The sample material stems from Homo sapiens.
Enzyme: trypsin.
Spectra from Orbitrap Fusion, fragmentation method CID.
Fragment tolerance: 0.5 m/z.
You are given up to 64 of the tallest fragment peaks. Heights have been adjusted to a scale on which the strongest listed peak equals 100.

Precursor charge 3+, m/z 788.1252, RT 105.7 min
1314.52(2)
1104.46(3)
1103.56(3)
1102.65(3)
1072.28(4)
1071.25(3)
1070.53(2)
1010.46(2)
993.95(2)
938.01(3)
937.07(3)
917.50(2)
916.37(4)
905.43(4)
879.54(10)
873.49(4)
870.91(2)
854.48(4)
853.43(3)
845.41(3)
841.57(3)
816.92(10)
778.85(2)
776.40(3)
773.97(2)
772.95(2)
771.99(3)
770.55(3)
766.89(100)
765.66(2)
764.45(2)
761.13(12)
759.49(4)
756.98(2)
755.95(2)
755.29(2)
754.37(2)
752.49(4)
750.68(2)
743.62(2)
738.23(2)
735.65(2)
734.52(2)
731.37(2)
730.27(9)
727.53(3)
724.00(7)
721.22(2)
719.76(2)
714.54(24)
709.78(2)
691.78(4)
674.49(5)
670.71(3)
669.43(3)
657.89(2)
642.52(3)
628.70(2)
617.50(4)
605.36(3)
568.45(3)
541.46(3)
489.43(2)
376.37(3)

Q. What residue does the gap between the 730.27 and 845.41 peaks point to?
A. The gap comes to 115.14. The residue that fits is aspartate (D), residue mass 115.03.

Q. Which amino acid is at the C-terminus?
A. Lysine [K].

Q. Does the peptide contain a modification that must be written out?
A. Yes, this peptide has a TMT 6/10/11-plex tag on the N-terminus, oxidation on M2, a TMT 6/10/11-plex tag on K4 and a TMT 6/10/11-plex tag on K14.

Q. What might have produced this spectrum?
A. [TMT6plex]-LM[Oxidation]DK[TMT6plex]EQQVADLQLK[TMT6plex]
Confidence: confident
Competing matches: none

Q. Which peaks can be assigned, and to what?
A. y_1 (376.37), y_2 (489.43), b_3 (605.36), y_3 (617.50), b_8²⁺ (724.00), y_4 (730.27), y_4 isotope (731.37), b_9²⁺ (759.49), b_10²⁺ (816.92), y_5 (845.41), b_11²⁺ (873.49), y_11²⁺ (879.54), y_6 (916.37), y_6 isotope (917.50), y_12²⁺ (937.07)

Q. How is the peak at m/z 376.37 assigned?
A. m/z 376.37 is y_1: the last residue (K), charge 1+.